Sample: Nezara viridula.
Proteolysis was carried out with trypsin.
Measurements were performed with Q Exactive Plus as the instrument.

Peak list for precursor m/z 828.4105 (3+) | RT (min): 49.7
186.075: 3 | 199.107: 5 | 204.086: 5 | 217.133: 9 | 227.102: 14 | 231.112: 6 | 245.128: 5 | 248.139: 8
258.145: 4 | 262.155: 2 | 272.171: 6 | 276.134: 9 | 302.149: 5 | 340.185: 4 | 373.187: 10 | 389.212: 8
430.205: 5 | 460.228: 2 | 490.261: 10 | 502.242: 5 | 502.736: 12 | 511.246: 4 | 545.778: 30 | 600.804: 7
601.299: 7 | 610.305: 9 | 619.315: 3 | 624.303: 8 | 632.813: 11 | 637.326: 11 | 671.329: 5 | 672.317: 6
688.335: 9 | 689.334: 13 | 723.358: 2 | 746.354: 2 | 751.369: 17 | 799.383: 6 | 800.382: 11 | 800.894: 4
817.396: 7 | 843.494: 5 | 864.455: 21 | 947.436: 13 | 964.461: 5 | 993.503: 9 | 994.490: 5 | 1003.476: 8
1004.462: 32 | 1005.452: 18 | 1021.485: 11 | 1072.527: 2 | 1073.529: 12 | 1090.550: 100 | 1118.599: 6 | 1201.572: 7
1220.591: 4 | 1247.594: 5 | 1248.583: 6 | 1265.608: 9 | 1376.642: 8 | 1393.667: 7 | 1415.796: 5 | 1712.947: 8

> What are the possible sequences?
#1 QFYLHQFGPFQPELNFTNQK - secure

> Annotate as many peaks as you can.
y3 +NQK at 389.212; y4 +T at 490.261; y5 +F at 637.326; y6 +N at 751.369; y7 +L at 864.455; y8 +E at 993.503; y9 +P at 1090.550; y9²⁺ at 545.778; b2 +QF at 276.134; b5 +YLH at 689.334; b6 +Q at 817.396; b7 +F at 964.461; b8 +G at 1021.485; b8²⁺ at 511.246; b10 +PF at 1265.608; b11 +Q at 1393.667; y2-NH3 at 258.145; y5-H2O at 619.315; y9-H2O at 1072.527; y9-NH3 at 1073.529; y10-NH3 at 1201.572; y10-H2O²⁺ at 600.804; y10-NH3²⁺ at 601.299; y12-NH3²⁺ at 723.358; b5-H2O at 671.329; b5-NH3 at 672.317; b6-H2O at 799.383; b7-NH3 at 947.436; b8-H2O at 1003.476; b8-NH3 at 1004.462; b8-H2O²⁺ at 502.242; b8-NH3²⁺ at 502.736; b10-H2O at 1247.594; b10-NH3 at 1248.583; b10-H2O²⁺ at 624.303; b11-NH3 at 1376.642; b11-H2O²⁺ at 688.335; a2 at 248.139; int PE-CO at 199.107; int PF-CO at 217.133; int PE at 227.102; int PF at 245.128; int FGP at 302.149; int PEL at 340.185; int PFQ at 373.187; int QFGP at 430.205

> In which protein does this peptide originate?
alpha-glucosidase (NEZAVI_LOCUS11507, A0A9P0MRX4), residues 188 to 207.

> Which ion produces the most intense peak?
m/z 1090.550 is y9: the last 9 residues (PELNFTNQK), charge 1+.